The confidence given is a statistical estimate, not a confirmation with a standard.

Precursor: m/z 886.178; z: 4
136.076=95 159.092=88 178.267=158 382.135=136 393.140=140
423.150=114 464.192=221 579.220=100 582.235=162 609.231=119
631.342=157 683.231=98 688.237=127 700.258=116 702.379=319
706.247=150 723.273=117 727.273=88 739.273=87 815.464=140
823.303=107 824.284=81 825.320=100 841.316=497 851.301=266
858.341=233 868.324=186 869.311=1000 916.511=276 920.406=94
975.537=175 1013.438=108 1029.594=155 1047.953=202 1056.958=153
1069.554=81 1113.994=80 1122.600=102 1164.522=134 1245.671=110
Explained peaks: 702.38 -> y6, 916.51 -> y8, 1047.95 -> b19-H2O++, 631.34 -> y5, 1029.59 -> y9, 1056.96 -> b19++, 815.46 -> y7, 382.14 -> b3, 1164.52 -> b10, 1245.67 -> y11, 1013.44 -> b18++, 920.41 -> b16++
Rank 1: DHEPDLESQISKAEMEADSLASELTLAEQQVK
ID confidence: 0.90
Alternatives: n/a
Mods: none
Calculated monoisotopic mass: 3540.6778 Da
Cleavages seen: 11 of 31
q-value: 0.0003
Order taken from the database: D1-E3, P4-I10, S11-E16, A17-D18, L20-A21, S22-E23, E28-K32

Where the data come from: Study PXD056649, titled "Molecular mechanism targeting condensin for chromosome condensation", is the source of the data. Sampled organism(s): Saccharomyces cerevisiae. Experimental condition: material: recombinant full-length Sgo1 with condensin holo-complex; treatment: BS3 crosslinking; extract: gel band, GluC then trypsin digest. Protease: trypsin. Instrument used: Orbitrap Fusion Lumos.